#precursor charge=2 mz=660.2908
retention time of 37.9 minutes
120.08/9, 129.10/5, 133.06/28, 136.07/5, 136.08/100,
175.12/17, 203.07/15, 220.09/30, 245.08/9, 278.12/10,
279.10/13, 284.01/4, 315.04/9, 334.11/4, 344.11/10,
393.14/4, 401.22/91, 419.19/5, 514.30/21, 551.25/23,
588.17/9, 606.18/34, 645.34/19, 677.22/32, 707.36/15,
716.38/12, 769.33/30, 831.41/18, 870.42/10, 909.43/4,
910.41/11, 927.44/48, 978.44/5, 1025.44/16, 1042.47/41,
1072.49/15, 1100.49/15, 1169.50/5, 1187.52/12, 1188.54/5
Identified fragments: 133.06 = y1; 220.09 = y2; 551.25 = y5; 707.36 = y6; 870.42 = y7; 927.44 = y8; 1042.47 = y9; 278.12 = b3; 393.14 = b4; 769.33 = b7; 1100.49 = b10; 1187.52 = b11; 203.07 = y2-NH3; 909.43 = y8-H2O; 910.41 = y8-NH3; 1025.44 = y9-NH3; 1169.50 = b11-H2O; 1072.49 = a10; 279.10 = YD internal; 120.08 = Imm-F; 136.08 = Imm-Y
Interpretation: GGYDGYRPSFSN
Assignment confidence: secure
Modified residues: none
Formula: C58H78N16O20
Calculated monoisotopic mass: 1318.5578 Da
Error: +7.0 ppm
Explained intensity: 59%
Source protein: Caprin-1 (CAPRIN1, Q14444)
Residues: 634-645
Species: Homo sapiens
Stretches of unproven order: G1-Y3, P8-F10

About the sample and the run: Sample source (organism): Homo sapiens. Fragmentation technique: HCD.